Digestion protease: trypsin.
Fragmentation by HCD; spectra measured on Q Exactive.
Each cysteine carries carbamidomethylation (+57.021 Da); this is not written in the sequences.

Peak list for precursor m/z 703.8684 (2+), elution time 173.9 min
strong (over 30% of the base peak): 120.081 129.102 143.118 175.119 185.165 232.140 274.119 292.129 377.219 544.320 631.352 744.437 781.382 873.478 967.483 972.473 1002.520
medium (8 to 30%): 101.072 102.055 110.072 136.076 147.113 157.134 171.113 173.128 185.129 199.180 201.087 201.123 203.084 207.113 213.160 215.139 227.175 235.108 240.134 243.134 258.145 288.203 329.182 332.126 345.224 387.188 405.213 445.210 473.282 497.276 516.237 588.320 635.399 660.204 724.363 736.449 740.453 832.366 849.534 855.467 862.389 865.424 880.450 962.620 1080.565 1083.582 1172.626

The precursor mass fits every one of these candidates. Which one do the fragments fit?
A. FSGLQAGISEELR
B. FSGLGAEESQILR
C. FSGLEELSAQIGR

Best fit: C
Matched ions (b and y): 7 for A, 7 for B and 13 for C.

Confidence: firm
Peak assignments: 101.072 [immonium Q], 102.055 [immonium E], 120.081 [immonium F], 143.118 [internal-GL-CO], 171.113 [internal-GL], 173.128 [internal-LS-CO], 175.119 [y1], 201.123 [internal-LS], 207.113 [a2], 215.139 [internal-LE-CO], 232.140 [y2], 235.108 [b2], 240.134 [internal-SGL-H2O], 243.134 [internal-LE], 258.145 [internal-SGL], 274.119 [b3-H2O], 292.129 [b3], 345.224 [y3], 377.219 [a4], 387.188 [internal-SGLE], 405.213 [b4], 473.282 [y4], 544.320 [y5], 631.352 [y6], 744.437 [y7], 855.467 [y8-H2O], 873.478 [y8], 1002.520 [y9], 1172.626 [y11]